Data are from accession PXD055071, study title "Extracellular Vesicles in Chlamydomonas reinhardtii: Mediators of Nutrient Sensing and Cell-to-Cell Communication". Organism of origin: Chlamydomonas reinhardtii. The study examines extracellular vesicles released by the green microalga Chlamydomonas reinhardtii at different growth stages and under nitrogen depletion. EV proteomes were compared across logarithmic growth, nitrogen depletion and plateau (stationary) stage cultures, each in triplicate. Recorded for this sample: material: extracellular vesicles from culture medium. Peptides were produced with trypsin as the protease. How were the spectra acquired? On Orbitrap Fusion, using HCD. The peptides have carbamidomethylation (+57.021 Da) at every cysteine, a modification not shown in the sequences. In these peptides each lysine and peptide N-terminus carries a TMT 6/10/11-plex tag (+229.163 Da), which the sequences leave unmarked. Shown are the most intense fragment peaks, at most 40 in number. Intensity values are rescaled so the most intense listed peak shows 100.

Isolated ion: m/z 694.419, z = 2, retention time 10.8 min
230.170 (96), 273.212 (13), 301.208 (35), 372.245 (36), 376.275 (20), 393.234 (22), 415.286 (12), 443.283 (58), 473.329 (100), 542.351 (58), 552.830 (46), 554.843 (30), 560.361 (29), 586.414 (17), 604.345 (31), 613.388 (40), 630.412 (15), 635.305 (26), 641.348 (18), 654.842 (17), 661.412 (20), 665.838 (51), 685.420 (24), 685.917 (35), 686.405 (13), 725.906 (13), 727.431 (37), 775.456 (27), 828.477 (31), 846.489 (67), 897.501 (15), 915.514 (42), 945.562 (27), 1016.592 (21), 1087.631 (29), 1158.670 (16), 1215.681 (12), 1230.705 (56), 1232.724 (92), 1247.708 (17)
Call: AAAVANTSPK
Est. probability: 99%
Mods: only the fixed ones
Calculated mass: 1386.8237 Da
Explained intensity: 64%
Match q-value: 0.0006
Measured neutral mass: 1386.823 Da
Labelled peaks: 230.170: whole tag, 273.212: a1, 301.208: b1, 372.245: b2, 376.275: y1, 415.286: a3, 443.283: b3, 473.329: y2, 542.351: b4, 560.361: y3, 613.388: b5, 661.412: y4, 685.420: prec-H2O^2, 685.917: prec-H2O^2+i, 727.431: b6, 775.456: y5, 828.477: b7, 846.489: y6, 897.501: b8-H2O, 915.514: b8, 945.562: y7, 1016.592: y8, 1087.631: y9